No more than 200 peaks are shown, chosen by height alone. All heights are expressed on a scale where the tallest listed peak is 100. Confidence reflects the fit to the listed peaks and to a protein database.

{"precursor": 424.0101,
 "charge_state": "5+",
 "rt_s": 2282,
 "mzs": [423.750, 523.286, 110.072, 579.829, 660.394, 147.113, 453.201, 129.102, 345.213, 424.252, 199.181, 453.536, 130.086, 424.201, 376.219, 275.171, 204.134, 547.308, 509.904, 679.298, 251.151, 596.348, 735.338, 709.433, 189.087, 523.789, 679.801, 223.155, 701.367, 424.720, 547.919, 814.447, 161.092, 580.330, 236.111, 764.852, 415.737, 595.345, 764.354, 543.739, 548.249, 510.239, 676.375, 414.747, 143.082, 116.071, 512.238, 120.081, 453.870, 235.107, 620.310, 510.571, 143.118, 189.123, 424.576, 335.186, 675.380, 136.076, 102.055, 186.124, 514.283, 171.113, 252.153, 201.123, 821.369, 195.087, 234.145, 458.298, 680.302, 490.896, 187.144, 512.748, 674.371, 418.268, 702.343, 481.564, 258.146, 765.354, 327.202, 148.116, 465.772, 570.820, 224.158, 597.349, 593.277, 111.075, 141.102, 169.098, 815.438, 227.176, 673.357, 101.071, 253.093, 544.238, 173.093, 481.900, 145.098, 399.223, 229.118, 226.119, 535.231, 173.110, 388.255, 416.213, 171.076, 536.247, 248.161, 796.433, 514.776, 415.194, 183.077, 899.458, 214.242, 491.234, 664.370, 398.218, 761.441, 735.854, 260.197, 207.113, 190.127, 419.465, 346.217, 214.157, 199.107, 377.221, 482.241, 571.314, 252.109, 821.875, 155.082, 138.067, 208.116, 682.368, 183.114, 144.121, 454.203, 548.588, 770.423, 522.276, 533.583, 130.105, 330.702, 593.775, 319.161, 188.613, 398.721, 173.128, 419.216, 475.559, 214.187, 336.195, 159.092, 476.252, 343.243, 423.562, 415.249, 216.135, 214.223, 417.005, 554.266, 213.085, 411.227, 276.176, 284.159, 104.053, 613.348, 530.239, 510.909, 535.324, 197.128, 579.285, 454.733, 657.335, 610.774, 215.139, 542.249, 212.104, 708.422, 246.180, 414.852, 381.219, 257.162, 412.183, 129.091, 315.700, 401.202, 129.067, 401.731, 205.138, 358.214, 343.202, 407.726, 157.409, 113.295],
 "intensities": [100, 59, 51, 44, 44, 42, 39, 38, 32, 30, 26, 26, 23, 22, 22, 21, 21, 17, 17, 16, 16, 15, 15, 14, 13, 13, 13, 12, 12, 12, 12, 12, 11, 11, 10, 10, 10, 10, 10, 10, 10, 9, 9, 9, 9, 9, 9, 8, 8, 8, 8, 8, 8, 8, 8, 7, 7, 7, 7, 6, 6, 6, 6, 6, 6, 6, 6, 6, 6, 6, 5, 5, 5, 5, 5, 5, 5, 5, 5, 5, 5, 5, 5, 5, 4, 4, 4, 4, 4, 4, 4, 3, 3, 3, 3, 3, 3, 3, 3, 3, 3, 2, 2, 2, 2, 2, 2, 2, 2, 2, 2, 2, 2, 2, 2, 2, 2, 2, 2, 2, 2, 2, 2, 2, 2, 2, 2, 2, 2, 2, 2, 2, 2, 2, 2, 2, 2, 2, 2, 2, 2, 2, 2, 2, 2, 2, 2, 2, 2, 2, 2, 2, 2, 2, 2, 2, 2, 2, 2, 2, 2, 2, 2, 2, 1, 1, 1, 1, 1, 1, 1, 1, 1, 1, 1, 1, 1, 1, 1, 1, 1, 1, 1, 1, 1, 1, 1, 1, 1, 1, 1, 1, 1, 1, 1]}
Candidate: HGGPADEERHVGDLGNVTAGK, 0.99
Mods: none
Share of listed intensity explained: 35%
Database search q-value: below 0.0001
Protein: Superoxide dismutase [Cu-Zn] (Sod1, P08228)
Taxon: Mus musculus
Measured neutral mass: 2115.014 Da
Fragment assignments: Imm-E (102.055) | Imm-H (110.072) | Imm-H iso1 (111.075) | y1-H2O (129.102) | y1-NH3 (130.086) | y1-H2O iso1 (130.105) | y1 (147.113) | y1 iso1 (148.116) | y2-H2O (186.124) | y4++ (188.613) | b2 (195.087) | y2 (204.134) | y2 iso1 (205.138) | internal GGP (212.104) | internal GPA (226.119) | b3 (252.109) | y3-H2O (257.162) | y3-NH3 (258.146) | y3 (275.171) | y3 iso1 (276.176) | y4-H2O (358.214) | y4 (376.219) | y4 iso1 (377.221) | internal EER (415.194) | b13+++ (453.201) | b13+++ iso1 (453.536) | b13+++ iso2 (453.870) | b13+++ iso3 (454.203) | b14+++ (490.896) | b14+++ iso1 (491.234) | b15+++ (509.904) | b15+++ iso1 (510.239) | b15+++ iso2 (510.571) | b15+++ iso3 (510.909) | internal ERHV (522.276) | b6 (535.231) | b10++ (543.739) | b10++ iso1 (544.238) | b16+++ (547.919) | b16+++ iso1 (548.249) | b16+++ iso2 (548.588) | y6-H2O (571.314) | b11++ (593.277) | b11++ iso1 (593.775) | b13++ (679.298) | b13++ iso1 (679.801) | b13++ iso2 (680.302) | b15++ (764.354) | b15++ iso1 (764.852) | b15++ iso2 (765.354) | b16++ (821.369) | b16++ iso1 (821.875)
Probably mixed in: STIESALK, charge 2, m/z 424.74; its peaks: b2 (189.087) | y2 (260.197) | y4 (418.268) | y5 (547.308) | y6 (660.394) | y7 (761.441)

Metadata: This sample is of Mus musculus origin. Conditions of this sample: strain: C57BL/10J; extract: SDS lysate, MED FASP LysC and trypsin digest. Proteins were digested with trypsin. The mass spectrometer used was Q Exactive HF, with HCD as the fragmentation method.